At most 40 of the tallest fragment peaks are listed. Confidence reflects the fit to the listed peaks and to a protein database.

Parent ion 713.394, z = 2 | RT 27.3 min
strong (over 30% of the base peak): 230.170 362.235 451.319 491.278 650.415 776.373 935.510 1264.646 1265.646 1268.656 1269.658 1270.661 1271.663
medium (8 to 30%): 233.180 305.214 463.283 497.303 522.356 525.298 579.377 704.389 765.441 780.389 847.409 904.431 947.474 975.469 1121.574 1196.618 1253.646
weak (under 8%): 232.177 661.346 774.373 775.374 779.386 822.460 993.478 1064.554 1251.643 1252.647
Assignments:
y1 +K[TMTpro]	451.319
y2 +A	522.356
y3 +G	579.377
y4 +A	650.415
y5 +D	765.441
y6 +G	822.460
y7 +P[Oxidation]	935.510
y8 +E	1064.554
b1 +[TMTpro]-G	362.235
b2 +E	491.278
b4 +P[Oxidation]G	661.346
b5 +D	776.373
b6 +A	847.409
b7 +G	904.431
b8 +A	975.469
a2	463.283
a8	947.474
prec-H2O²⁺	704.389
tag ion	305.214
Hits:
1. [TMTpro]-GEP[Oxidation]GDAGAK[TMTpro] 90%
Modifications: a TMTpro tag on the N-terminus, oxidation on P3 and a TMTpro tag on K9
Chemical formula: C48[13C]14H102N12[15N]4O21
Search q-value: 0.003
From protein: Collagen alpha-1(I) chain (COL1A1, P02452)
Observed mass: 1424.773 Da

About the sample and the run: Sample organism: Homo sapiens. Proteins were subjected to digestion with trypsin. Recorded with HCD fragmentation (instrument: Orbitrap Exploris 480).